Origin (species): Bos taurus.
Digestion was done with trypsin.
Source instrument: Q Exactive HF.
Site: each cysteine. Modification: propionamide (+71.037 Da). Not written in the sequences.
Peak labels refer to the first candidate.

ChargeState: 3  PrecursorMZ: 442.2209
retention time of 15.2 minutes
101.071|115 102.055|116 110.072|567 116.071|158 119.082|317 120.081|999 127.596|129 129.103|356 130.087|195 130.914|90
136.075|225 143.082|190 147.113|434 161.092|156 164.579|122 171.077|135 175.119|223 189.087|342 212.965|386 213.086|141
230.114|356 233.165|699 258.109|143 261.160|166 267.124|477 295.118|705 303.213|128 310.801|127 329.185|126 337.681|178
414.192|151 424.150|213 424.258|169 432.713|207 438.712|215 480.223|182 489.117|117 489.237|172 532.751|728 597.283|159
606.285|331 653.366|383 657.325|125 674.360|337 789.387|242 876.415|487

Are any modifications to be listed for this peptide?
Yes. Modification entry: deamidation on N6.

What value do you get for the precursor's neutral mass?
Taking the proton mass 1.00728 off the m/z and then multiplying by 3 gives 1323.641 Da.

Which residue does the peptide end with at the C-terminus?
Lysine [K].

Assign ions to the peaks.
147.113: y1, 303.213: y2, 674.360: y6, 337.681: y6²⁺, 789.387: y7, 876.415: y8, 438.712: y8²⁺, 489.237: y9²⁺, 532.751: y10²⁺, 606.285: y11²⁺, 261.160: b2, 129.103: y1-H2O, 130.087: y1-NH3, 657.325: y6-NH3, 480.223: y9-H2O²⁺, 597.283: y11-H2O²⁺, 233.165: a2, 161.092: internal ST-CO, 171.077: internal ST-H2O, 189.087: internal ST, 230.114: internal QE-CO, 258.109: internal QE, 101.071: immonium Q, 102.055: immonium E, 120.081: immonium F

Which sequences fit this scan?
IFSTSN(+0.98)GGQERK (confidence 99%)